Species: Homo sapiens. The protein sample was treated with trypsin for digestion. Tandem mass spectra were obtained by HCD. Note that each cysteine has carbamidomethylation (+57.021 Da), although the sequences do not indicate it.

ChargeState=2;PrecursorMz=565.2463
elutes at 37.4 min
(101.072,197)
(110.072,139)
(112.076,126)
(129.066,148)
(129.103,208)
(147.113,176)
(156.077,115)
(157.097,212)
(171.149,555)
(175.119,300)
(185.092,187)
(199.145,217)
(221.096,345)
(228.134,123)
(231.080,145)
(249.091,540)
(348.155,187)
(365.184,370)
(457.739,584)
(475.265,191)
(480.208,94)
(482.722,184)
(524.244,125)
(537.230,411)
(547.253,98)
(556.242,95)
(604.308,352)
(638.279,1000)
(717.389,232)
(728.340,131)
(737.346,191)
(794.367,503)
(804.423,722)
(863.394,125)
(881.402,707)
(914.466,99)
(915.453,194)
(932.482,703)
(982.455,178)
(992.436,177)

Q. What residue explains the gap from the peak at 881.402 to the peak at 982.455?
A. The residue matching the gap of 101.053 is threonine (T), residue mass 101.048.

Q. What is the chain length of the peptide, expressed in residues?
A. 10 residues in total.

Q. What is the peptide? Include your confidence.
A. M(ox)TSGVTGDW(diox)K (probable)

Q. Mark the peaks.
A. y1 at 147.11, y2 at 365.18, y3 at 480.21, y4 at 537.23, y5 at 638.28, y6 at 737.35, y7 at 794.37, y8 at 881.40, y9 at 982.46, b2 at 249.09, y1-18 at 129.10, y2-17 at 348.16, y8-18 at 863.39, y9-18^2 at 482.72, b2-64 at 185.09, b2-18 at 231.08, a2 at 221.10, precursor-18^2 at 556.24, int. GV at 157.10

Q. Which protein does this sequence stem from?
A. NADH-ubiquinone oxidoreductase 75 kDa subunit, mitochondrial (NDUFS1, P28331), residues 502 to 511.

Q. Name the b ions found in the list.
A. b2.